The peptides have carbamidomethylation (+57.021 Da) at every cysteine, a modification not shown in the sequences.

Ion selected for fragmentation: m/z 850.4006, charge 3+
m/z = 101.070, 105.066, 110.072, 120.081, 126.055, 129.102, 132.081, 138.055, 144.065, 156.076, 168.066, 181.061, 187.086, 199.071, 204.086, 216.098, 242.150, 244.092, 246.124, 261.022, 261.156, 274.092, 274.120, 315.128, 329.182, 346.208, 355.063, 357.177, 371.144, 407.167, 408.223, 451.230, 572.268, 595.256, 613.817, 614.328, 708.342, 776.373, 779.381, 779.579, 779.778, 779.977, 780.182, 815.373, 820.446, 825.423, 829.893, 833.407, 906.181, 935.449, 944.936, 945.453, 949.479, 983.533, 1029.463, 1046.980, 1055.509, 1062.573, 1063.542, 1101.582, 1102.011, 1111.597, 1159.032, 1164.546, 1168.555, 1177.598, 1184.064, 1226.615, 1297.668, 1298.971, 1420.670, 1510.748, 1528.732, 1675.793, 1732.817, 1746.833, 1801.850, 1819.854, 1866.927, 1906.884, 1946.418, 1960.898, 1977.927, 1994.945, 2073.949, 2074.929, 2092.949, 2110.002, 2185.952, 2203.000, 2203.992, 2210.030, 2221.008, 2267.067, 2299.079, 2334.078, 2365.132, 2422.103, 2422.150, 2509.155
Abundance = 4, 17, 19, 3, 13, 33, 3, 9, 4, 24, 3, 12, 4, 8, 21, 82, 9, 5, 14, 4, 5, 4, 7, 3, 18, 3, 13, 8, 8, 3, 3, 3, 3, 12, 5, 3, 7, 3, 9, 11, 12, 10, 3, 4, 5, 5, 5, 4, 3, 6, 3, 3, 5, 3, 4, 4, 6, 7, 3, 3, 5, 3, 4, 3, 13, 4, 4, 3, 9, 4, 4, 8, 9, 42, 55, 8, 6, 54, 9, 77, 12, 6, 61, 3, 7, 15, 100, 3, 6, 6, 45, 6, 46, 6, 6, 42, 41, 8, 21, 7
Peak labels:
m/z 2092.949: y19
m/z 216.098: b2
m/z 1906.884: y17
m/z 1977.927: y18
m/z 1732.817: y15
m/z 1819.854: y16
m/z 2221.008: y20
m/z 2203.992: y20-NH3
m/z 1675.793: y14
m/z 2334.078: y21
m/z 129.102: y1-H2O
m/z 329.182: b3
m/z 2074.929: y19-H2O
m/z 242.150: int(QL)
m/z 357.177: int(LQD)
m/z 199.071: b2-NH3
m/z 1062.573: y8
m/z 1801.850: y16-H2O
m/z 2203.000: y20-H2O
m/z 1960.898: y18-NH3
m/z 820.446: y6
m/z 829.893: y14-NH3++
m/z 949.479: y7
m/z 1102.011: y20-H2O++
m/z 244.092: int(QD)
m/z 261.156: y2
m/z 1420.670: y11
m/z 101.070: Imm-Q
m/z 1177.598: y9
m/z 1046.980: y19++
m/z 1159.032: y21-NH3++
m/z 120.081: Imm-F
m/z 944.936: y17-H2O++
m/z 315.128: int(QDA)
m/z 572.268: b5
m/z 408.223: y3
Best match: SQLQDASSGPGTNEDLEQRQFNK 99%
Calculated monoisotopic mass: 2548.1790 Da | Precursor mass error: +0.4 ppm | Explained intensity: 61% | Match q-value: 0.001 | Precursor neutral mass: 2548.180 Da

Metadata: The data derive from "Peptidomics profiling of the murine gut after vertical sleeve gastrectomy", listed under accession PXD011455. Sample origin: Mus musculus. Tissue homogenised in 6M guanidine HCl, proteins precipitated with 80% acetonitrile, HLB micro-elution SPE, reduction and alkylation; nano and normal flow LC-MS/MS on Ultimate 3000 with Q Exactive Plus, data-dependent acquisition, intact peptide search. Sample conditions: extract: 80% acetonitrile supernatant, HLB solid phase extraction, reduced and alkylated peptides. Undigested sample; no protease applied.